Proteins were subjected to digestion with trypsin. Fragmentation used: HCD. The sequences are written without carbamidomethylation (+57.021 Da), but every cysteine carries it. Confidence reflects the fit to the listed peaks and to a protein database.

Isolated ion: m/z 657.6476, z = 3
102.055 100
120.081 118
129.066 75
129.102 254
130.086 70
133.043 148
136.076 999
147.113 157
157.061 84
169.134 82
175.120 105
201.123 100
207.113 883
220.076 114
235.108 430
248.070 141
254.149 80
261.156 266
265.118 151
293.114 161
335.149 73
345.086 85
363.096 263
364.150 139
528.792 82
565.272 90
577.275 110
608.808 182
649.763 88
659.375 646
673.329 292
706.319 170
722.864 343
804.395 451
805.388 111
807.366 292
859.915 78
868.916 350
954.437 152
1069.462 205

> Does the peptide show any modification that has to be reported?
No modifications to list.

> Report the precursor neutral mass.
First m/z − 1.00728, then × 3: 1969.921 Da.

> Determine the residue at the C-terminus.
Lysine, i.e. K.

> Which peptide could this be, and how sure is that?
AYEYVECPIRGTAAENK
Assignment confidence: 99%
Close rivals: none close

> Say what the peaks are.
102.055: immonium E; 129.102: y1-H2O+; 130.086: y1-NH3+; 133.043: immonium C(cam); 136.076: immonium Y; 147.113: y1+; 207.113: a2+; 235.108: b2+; 261.156: y2+; 265.118: internal YE-CO; 293.114: internal YE; 364.150: b3+; 528.792: y10++; 608.808: y11++; 673.329: y12++; 722.864: y13++; 804.395: y14++; 859.915: y15-H2O++; 868.916: y15++

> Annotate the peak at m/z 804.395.
Identity of m/z 804.395: y14++ - the last 14 residues (YVECPIRGTAAENK), charge 2+.

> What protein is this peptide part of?
Holocytochrome c-type synthase (HCCS, P53701), residues 60 to 76.

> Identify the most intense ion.
m/z 136.076: immonium Y, the immonium ion of tyrosine.

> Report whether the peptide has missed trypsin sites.
It contains 1, located after R10.